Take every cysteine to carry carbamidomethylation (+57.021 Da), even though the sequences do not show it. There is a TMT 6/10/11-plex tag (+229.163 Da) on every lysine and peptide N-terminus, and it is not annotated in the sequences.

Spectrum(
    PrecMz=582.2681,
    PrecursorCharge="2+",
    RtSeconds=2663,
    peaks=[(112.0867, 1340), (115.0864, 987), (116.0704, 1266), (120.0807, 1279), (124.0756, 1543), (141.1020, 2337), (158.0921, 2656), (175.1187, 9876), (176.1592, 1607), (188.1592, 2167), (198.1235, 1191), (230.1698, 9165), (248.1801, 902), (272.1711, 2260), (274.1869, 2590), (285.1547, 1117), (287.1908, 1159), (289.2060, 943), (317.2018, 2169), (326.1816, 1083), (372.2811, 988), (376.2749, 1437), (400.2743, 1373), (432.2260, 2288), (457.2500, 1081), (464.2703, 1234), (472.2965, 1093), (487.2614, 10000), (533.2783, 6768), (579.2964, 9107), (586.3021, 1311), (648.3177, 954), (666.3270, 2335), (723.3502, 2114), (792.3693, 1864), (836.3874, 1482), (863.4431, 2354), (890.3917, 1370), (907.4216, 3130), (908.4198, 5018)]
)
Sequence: SFDSGS(ph)VR, probability 0.98
Modifications: phosphorylation on S6; Elemental formula: C43[13C]4H76N12[15N]O19P; Calculated mass: 1162.5223 Da; Precursor mass error: -0.5 ppm; Share of listed intensity explained: 61%; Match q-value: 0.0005; Protein: Interferon regulatory factor 6 (IRF6, O14896); Species: Homo sapiens; Measured neutral mass: 1162.522 Da; Order not shown by the fragments: none
Assignments:
  112.0867 imm. R-NH3
  120.0807 imm. F
  158.0921 y1-NH3+
  175.1187 y1+
  230.1698 tag ion
  274.1869 y2+
  289.2060 a1+
  317.2018 b1+
  464.2703 b2+
  487.2614 y5-H3PO4+
  533.2783 p-H3PO4++
  579.2964 b3+
  648.3177 b4-H2O+
  666.3270 b4+
  723.3502 b5+
  792.3693 b6-H3PO4+

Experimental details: Sample from Homo sapiens. Sample details: strain: KKU-213; material: biliary tract cancer cells; extract: IMAC phosphopeptide enrichment. Proteins were digested with trypsin. MS used: Q Exactive.